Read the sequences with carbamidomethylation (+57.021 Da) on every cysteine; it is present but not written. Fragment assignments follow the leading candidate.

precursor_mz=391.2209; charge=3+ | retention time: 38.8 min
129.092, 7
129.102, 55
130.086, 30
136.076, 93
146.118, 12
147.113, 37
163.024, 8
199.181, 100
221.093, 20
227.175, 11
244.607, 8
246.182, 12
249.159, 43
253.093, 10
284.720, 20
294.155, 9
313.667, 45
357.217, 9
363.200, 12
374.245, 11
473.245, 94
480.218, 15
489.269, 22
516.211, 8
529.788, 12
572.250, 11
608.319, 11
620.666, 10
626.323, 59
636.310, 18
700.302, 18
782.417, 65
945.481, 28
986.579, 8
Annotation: 147.11 [y1 +K]; 246.18 [y2 +V]; 374.25 [y3 +Q]; 489.27 [y4 +D]; 626.32 [y5 +H]; 313.67 [y5^2]; 363.20 [y6^2 +V]; 782.42 [y7 +G]; 945.48 [y8 +Y]; 473.25 [y8^2]; 529.79 [y9^2 +I]; 227.18 [b2 +II]; 129.10 [y1-18]; 130.09 [y1-17]; 357.22 [y3-17]; 608.32 [y5-18]; 199.18 [a2]; 221.09 [int YG]; 253.09 [int HD]; 294.16 [int GVH]; 480.22 [int VHDQ]; 136.08 [Imm-Y]
Call: IIYGVHDQVK
Confidence in the match: 0.99
Formula: C54H86N14O15 | Monoisotopic mass: 1170.6397 Da | Precursor error: +1.0 ppm | Share of listed intensity explained: 82% | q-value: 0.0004 | From protein: Proteasome subunit alpha type (BV898_04037, A0A1W0X430) | Position in protein: 197-206 | Species: Hypsibius exemplaris | Order not shown by the fragments: none

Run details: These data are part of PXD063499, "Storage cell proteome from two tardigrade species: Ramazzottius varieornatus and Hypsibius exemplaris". Organisms in this study: Ramazzottius varieornatus and Hypsibius exemplaris. Experimental condition: material: storage cells; treatment: starved 48 h. Digested with trypsin. Instrument = Orbitrap Exploris 480; fragmentation = HCD.